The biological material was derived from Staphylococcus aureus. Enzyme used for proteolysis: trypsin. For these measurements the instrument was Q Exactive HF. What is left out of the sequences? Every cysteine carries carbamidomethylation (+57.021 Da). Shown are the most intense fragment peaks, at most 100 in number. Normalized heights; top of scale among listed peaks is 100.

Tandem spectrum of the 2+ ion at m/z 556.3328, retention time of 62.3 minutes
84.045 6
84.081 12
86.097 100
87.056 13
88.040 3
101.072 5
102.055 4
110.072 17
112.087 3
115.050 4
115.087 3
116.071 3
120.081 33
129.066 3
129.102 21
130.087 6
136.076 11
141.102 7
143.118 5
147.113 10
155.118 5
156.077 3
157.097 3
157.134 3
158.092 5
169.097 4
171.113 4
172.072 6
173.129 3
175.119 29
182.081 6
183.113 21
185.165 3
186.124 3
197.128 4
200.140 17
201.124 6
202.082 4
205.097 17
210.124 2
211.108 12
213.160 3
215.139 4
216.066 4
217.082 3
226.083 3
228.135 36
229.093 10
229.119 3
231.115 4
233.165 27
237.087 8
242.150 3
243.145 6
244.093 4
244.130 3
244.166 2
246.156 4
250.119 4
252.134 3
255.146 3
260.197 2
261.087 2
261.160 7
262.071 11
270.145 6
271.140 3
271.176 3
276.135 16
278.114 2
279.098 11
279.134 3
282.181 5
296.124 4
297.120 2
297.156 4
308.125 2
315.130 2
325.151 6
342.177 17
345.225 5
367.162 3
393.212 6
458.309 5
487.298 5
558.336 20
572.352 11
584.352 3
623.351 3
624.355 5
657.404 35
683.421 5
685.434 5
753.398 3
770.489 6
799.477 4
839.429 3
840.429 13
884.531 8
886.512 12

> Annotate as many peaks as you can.
84.045 -> imm. Q-NH3, 86.097 -> imm. L/I, 87.056 -> imm. N, 101.072 -> imm. Q, 112.087 -> imm. R-NH3, 158.092 -> y_1-NH3, 175.119 -> y_1, 200.140 -> a_2, 210.124 -> b_2-H2O, 211.108 -> b_2-NH3, 228.135 -> b_2, 242.150 -> internal VAA, 271.176 -> y_2-NH3, 325.151 -> b_3-NH3, 342.177 -> b_3, 487.298 -> y_4, 558.336 -> y_5, 657.404 -> y_6, 770.489 -> y_7, 884.531 -> y_8

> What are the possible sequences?
INNIVAAQIR [0.99]
Further peaks fit a co-eluting peptide: GGGVSETFTVR (2+, m/z 555.28): 115.050 -> b_2, 172.072 -> b_3, 271.140 -> b_4, 623.351 -> y_5, 839.429 -> y_7